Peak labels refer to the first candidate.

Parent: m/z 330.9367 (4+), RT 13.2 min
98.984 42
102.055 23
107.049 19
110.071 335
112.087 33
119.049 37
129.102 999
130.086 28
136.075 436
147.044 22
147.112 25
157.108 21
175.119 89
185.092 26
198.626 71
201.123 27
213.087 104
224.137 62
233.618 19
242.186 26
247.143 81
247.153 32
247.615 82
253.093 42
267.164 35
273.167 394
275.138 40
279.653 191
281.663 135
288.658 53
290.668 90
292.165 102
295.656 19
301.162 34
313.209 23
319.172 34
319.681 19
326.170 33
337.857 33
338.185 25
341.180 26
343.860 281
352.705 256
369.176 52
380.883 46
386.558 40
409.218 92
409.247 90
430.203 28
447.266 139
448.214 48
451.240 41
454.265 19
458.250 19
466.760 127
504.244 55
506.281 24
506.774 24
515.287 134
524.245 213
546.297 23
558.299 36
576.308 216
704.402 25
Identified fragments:
* 147.11 = y1 +K
* 447.27 = y4 +GSR
* 224.14 = y4^2
* 576.31 = y5 +E
* 288.66 = y5^2
* 704.40 = y6 +K
* 352.71 = y6^2
* 409.25 = y7^2 +L
* 273.17 = y7^3
* 466.76 = y8^2 +D
* 515.29 = y9^2 +P
* 343.86 = y9^3
* 386.56 = y10^3 +K
* 292.17 = b2 +YK
* 504.24 = b4 +PD
* 129.10 = y1-H2O
* 130.09 = y1-NH3
* 558.30 = y5-H2O
* 279.65 = y5-H2O^2
* 458.25 = y8-NH3^2
* 506.28 = y9-H2O^2
* 506.77 = y9-NH3^2
* 275.14 = b2-NH3
* 185.09 = int(PD-CO)
* 213.09 = int(PD)
* 242.19 = int(LK)
* 301.16 = int(GSR)
* 326.17 = int(PDL)
* 341.18 = int(KPD)
* 430.20 = int(EGSR)
* 454.27 = int(KPDL)
* 102.06 = E immonium
* 112.09 = R-NH3 immonium
* 136.08 = Y immonium
Proposed peptide: YKPDLKEGSRK - secure
Modified residues: none | Formula: C58H97N17O18 | Calculated mass: 1319.7197 Da | Precursor mass error: -1.6 ppm | Organism: Homo sapiens | Precursor neutral mass: 1319.718 Da

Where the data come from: Sample from Homo sapiens. Conditions of this sample: strain: HEK293T; material: cells. The protein sample was treated with trypsin for digestion. Fragmentation by HCD.